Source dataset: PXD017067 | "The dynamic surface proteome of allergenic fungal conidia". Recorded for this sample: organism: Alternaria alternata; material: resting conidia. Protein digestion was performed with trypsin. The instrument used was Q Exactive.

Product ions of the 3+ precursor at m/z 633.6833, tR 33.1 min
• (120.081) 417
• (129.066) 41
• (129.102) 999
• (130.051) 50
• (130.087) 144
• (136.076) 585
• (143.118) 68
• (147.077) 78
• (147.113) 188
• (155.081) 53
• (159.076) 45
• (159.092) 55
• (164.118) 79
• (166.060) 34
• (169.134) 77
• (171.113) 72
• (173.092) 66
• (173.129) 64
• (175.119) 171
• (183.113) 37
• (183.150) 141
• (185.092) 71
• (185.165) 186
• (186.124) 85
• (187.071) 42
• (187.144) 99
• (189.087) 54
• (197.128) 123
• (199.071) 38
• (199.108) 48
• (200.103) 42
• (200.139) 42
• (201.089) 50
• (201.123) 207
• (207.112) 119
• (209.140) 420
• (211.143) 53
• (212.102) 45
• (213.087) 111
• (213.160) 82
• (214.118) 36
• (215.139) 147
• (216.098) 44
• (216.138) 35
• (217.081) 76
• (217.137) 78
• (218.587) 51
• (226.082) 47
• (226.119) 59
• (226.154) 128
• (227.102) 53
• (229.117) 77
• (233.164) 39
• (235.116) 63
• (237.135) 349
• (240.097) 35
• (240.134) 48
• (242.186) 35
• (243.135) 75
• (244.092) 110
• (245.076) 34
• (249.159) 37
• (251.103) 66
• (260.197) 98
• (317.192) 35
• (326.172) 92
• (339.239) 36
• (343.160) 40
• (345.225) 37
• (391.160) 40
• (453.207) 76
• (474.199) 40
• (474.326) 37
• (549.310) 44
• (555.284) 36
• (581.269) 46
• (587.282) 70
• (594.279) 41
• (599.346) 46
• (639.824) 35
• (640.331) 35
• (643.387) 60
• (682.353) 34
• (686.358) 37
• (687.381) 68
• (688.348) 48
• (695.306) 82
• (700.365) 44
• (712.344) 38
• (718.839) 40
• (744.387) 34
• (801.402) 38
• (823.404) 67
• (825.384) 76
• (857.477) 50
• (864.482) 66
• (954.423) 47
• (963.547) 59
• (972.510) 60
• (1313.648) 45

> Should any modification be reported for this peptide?
None.

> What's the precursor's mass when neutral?
It is 1898.028 Da, since (m/z − 1.00728) × 3 gives that value.

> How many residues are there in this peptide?
17 residues in total.

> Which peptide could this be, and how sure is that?
HVTDQGGKIVNEFTLIK
Confidence: 99%
Next best: none found

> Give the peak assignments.
120.081 → immonium F
129.102 → y1-H2O
130.087 → y1-NH3
147.113 → y1
187.144 → y3++
209.140 → a2
237.135 → b2
242.186 → y2-H2O
260.197 → y2
343.160 → int VNE
391.160 → int NEF
453.207 → b4
474.326 → y4
581.269 → b5
639.824 → b12++
640.331 → b12++ isotope
695.306 → b7
823.404 → b8
864.482 → y7
963.547 → y8

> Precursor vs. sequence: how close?
Error +1.0 ppm vs. calculated m/z 633.6827.

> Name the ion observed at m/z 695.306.
The m/z 695.306 peak is b7, meaning the first 7 residues (HVTDQGG), charge 1+.